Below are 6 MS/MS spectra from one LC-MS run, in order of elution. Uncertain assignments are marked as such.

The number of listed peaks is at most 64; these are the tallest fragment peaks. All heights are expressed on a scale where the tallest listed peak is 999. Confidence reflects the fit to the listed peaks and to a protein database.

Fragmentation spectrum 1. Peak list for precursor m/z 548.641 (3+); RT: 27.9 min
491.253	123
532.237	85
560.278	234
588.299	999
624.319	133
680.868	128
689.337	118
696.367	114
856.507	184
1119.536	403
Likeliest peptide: GILLKPSM[+15.9949]VTPGAESK (moderate); else GILLKP[+15.9949]SMVTPGAESK (very low)
Same sequence; the site is what is uncertain.
What each peak is, assuming the first:
491.25 → y5
588.30 → y6 +P
689.34 → y7 +T
1119.54 → y11
560.28 → y11++
624.32 → y12++ +K
680.87 → y13++ +L
856.51 → b8

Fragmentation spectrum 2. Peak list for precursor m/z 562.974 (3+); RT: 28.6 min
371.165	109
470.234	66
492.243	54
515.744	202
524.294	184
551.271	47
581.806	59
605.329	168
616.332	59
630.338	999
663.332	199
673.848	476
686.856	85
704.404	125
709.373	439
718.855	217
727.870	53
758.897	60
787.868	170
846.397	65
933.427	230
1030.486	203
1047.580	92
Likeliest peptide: GLVASPDGTK[+57.0215]VLETSR (moderate)
What each peak is:
492.24 → y4
605.33 → y5 +L
704.40 → y6 +V
1047.58 → y9 +GTK[+57.0215]
524.29 → y9++
581.81 → y10++ +D
630.34 → y11++ +P
673.85 → y12++ +S
709.37 → y13++ +A
758.90 → y14++ +V

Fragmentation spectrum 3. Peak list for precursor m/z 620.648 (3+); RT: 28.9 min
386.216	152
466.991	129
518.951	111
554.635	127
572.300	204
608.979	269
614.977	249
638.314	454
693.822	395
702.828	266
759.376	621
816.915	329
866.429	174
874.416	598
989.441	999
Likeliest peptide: QTLLETK[+57.0215]DGGSTWNPR (moderate)
What each peak is:
386.22 → y3 +NPR
572.30 → y4 +W
874.42 → y8
989.44 → y9 +D
638.31 → y11++ +TK[+57.0215]
702.83 → y12++ +E
759.38 → y13++ +L
866.43 → y15++ +TL
693.82 → y12-H2O++
614.98 → p-NH3+++

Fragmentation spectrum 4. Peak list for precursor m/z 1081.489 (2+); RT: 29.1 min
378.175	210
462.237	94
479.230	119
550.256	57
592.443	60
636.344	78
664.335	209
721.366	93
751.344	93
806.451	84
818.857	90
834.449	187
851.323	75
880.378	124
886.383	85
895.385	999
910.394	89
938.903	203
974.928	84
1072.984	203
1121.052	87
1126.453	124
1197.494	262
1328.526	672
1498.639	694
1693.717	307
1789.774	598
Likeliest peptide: TIASPGHGIMAMDESNATC[+71.0371]GK (moderate)
What each peak is:
378.18 → y3 +C[+71.0371]GK
479.23 → y4 +T
550.26 → y5 +A
751.34 → y7 +SN
880.38 → y8 +E
1126.45 → y10 +MD
1197.49 → y11 +A
1328.53 → y12 +M
1789.77 → y17
895.39 → y17++
938.90 → y18++ +S
664.34 → b7
721.37 → b8 +G
834.45 → b9 +I
1498.64 → b15
886.38 → y17-H2O++
636.34 → a7
806.45 → a9
1072.98 → p-NH3++

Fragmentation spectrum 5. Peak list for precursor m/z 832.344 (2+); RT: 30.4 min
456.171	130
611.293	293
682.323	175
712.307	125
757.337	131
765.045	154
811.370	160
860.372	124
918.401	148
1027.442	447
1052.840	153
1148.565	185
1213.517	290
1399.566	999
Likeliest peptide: YTGEGESEEAKEGMF (high)
What each peak is:
611.29 → y5
682.32 → y6 +A
811.37 → y7 +E
1027.44 → y9 +SE
1213.52 → y11 +GE
1399.57 → y13 +GE

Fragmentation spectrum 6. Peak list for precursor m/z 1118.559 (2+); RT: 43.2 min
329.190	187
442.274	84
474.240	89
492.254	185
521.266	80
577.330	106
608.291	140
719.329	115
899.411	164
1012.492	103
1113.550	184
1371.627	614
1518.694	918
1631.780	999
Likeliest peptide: YISGAILFEETLYQSTTDGK (high)
What each peak is:
521.27 → y5
608.29 → y6 +S
899.41 → y8 +YQ
1012.49 → y9 +L
1113.55 → y10 +T
1371.63 → y12 +EE
1518.69 → y13 +F
1631.78 → y14 +L
719.33 → y7-NH3
474.24 → b5-H2O

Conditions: The biological material was derived from Arabidopsis thaliana. Experimental condition: strain: Col-0; time: 2.5 weeks growth; medium: soil, 16 hour photoperiod. The proteins were cleaved with trypsin. Instrument of acquisition: Q Exactive.